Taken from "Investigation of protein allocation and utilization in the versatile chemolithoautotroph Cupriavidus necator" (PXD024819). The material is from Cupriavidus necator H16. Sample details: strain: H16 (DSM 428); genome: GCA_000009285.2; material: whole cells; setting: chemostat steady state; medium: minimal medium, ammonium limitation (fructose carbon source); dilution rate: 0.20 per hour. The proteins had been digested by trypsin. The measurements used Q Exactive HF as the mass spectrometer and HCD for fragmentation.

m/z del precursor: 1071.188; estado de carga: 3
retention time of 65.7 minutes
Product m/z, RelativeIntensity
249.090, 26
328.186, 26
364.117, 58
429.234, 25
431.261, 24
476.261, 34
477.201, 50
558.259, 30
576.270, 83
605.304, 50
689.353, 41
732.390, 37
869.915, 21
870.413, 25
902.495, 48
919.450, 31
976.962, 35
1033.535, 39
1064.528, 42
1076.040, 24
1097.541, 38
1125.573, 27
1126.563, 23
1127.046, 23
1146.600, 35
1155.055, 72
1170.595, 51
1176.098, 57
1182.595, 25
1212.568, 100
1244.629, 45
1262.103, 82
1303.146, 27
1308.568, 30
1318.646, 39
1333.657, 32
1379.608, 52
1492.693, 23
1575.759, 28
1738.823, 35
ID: LVDTM[Oxidation]IVDGLWDVYNQYHMGITAENVAK
Conf.: 0.50
Other candidates: LVDTM[Oxidation]LVDGLWDVYNQYHMGITAENVAK (0.50)
I/L variants: identical fragment masses.
Measured neutral mass: 3210.542 Da
Fragment assignments (first sequence):
431.261: y4
732.390: y7
902.495: y9
1033.535: y10
1170.595: y11
1333.657: y12
1575.759: y14
1738.823: y15
869.915: y15 2+
919.450: y16 2+
976.962: y17 2+
1155.055: y20 2+
1212.568: y21 2+
1262.103: y22 2+
1318.646: y23 2+
328.186: b3
429.234: b4
576.270: b5
689.353: b6
558.259: b5-H2O
249.090: TM[Oxidation] internal
364.117: DTM[Oxidation] internal
477.201: DTM[Oxidation]I internal
870.413: y15 2+ iso1